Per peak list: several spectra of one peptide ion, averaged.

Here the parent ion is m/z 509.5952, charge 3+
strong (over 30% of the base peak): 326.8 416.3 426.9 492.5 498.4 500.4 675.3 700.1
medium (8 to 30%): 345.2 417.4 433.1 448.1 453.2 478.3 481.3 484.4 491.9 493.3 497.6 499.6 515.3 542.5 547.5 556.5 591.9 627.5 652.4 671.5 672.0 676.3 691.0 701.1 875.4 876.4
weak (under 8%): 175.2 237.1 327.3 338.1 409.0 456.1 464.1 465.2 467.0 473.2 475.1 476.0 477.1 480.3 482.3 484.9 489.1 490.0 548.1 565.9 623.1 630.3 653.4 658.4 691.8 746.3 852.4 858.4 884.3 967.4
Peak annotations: [(175.2, "y1"), (326.8, "y6^2+"), (345.2, "y3"), (416.3, "y4"), (417.4, "y4 isotope"), (426.9, "y8^2+"), (448.1, "y12^3+"), (484.4, "y9^2+"), (515.3, "y5"), (547.5, "b10-H2O^2+"), (556.5, "b10^2+"), (565.9, "y10^2+"), (591.9, "b11^2+"), (627.5, "b12^2+"), (652.4, "y6"), (653.4, "y6 isotope"), (671.5, "y12^2+"), (675.3, "b6"), (676.3, "b6 isotope"), (691.0, "y13-H2O^2+"), (700.1, "y13^2+"), (746.3, "b7"), (852.4, "y8"), (858.4, "b8-NH3"), (875.4, "b8"), (876.4, "b8 isotope"), (967.4, "y9")]
Putative IDs:
  KGPNYDAEHVAAVR | 99%
Protein: Phospho-2-dehydro-3-deoxyheptonate aldolase, tyrosine-inhibited (aro4, Q9UT09)
Position in protein: 250-263
Protein's organism: Schizosaccharomyces pombe
Residues the ladder does not order: P3-N4

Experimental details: Sample organism: Schizosaccharomyces pombe. Peptide fragmentation: CID. Low-resolution MS/MS; allow 0.5 m/z on fragment masses.